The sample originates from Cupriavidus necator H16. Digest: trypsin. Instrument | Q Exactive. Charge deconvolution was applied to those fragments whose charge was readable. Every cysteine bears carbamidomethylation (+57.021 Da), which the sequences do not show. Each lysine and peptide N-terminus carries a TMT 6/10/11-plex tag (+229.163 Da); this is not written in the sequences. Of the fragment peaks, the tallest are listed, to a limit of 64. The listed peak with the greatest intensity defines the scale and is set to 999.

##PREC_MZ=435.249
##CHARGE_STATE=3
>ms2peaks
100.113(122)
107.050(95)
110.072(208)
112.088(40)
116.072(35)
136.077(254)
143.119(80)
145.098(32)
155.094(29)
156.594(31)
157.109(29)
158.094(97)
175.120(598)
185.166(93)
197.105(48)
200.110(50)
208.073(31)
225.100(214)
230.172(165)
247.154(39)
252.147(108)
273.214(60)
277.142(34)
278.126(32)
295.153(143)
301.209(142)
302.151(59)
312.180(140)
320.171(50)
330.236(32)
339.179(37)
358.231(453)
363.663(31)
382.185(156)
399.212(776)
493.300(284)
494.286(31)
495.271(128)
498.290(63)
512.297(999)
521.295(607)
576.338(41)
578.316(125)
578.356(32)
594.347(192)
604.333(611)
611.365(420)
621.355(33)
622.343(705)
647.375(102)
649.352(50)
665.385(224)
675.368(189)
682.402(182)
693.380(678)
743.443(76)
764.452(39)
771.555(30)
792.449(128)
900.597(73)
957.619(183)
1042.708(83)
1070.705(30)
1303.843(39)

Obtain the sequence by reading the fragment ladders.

The precursor ion (m/z 435.249, charge 3+) has a neutral mass of 1302.725 Da.

y series, read from the C-terminus, starting from water plus a proton (19.018):
y1 175.120: +156.102 = R
y2 312.180: +137.060 = H
y3 399.212: +87.032 = S
y4 512.297: +113.085 = L/I
y5 611.365: +99.068 = V
y6 682.402: +71.037 = A
From the final y ion to the whole peptide (MH+): 621.33 = a gap of unknown composition

With a proton (1.007) as the starting point, the b ladder from the N-terminus reads:
b1 301.209: +300.202 = A with the terminal +229.16
b2 358.231: +57.022 = G
b3 521.295: +163.064 = Y
b4 622.343: +101.048 = T
b5 693.380: +71.037 = A
b6 792.449: +99.069 = V

matched_peptide = AGYTAVISHR; calculated_mass = 1302.725 Da. The ladders do not distinguish L from I.

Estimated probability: 99%
Fragment matches:
mz,ion
110.072,imm(H)
112.088,imm(R-NH3)
136.077,imm(Y)
156.594,y2^2+
157.109,y1-H2O
158.094,y1-NH3
175.120,y1
197.105,internal SH-CO
200.110,y3^2+
225.100,internal SH
230.172,whole tag
273.214,a1
295.153,y2-NH3
301.209,b1
312.180,y2
330.236,a2
358.231,b2
382.185,y3-NH3
399.212,y3
493.300,a3
494.286,y4-H2O
495.271,y4-NH3
512.297,y4
521.295,b3
594.347,a4
604.333,b4-H2O
611.365,y5
622.343,b4
665.385,a5
675.368,b5-H2O
682.402,y6
693.380,b5
764.452,a6
792.449,b6